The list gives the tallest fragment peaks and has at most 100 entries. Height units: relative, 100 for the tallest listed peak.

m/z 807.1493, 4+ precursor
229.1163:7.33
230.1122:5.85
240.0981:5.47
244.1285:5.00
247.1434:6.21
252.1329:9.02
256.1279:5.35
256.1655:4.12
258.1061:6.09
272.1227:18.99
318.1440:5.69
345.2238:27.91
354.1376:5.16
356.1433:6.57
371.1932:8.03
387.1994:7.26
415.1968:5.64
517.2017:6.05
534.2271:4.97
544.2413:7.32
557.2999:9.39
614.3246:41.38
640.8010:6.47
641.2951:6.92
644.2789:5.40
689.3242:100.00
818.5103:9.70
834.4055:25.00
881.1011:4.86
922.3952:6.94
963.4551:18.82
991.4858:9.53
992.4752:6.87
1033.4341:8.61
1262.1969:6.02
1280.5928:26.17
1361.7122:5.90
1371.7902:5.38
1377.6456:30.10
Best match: VFANSFLETIEQVDGVVPPGYEGYGPDLGR (prob. 90%)
Mods: none
Molecular formula: C147H217N35O47
Theoretical neutral mass: 3224.5666 Da
Cleavages seen: 8 of 29
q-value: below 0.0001
Organism: Phaeodactylum tricornutum
Precursor neutral mass: 3224.568 Da
Assignments: 689.3242: y13++ | 614.3246: y6 | 1377.6456: y13 | 345.2238: y3 | 1280.5928: y12 | 834.4055: y8 | 272.1227: VDG internal | 963.4551: y9 | 991.4858: b9-H2O | 557.2999: y5 | 252.1329: PPG internal | 371.1932: IEQ internal | 229.1163: DL internal | 544.2413: PPGYE internal | 992.4752: b9-NH3 | 640.8010: y12++ | 247.1434: b2 | 258.1061: EQ internal | 230.1122: EQ-CO internal | 318.1440: PGY internal | 415.1968: b4-NH3 | 240.0981: EQ-H2O internal | 256.1655: GVV internal

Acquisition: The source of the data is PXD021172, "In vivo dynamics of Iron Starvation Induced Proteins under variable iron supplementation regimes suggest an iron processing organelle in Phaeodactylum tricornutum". The sample originates from Phaeodactylum tricornutum. Sample details: material: cells. Digest: trypsin. For these measurements the instrument was Q Exactive Plus.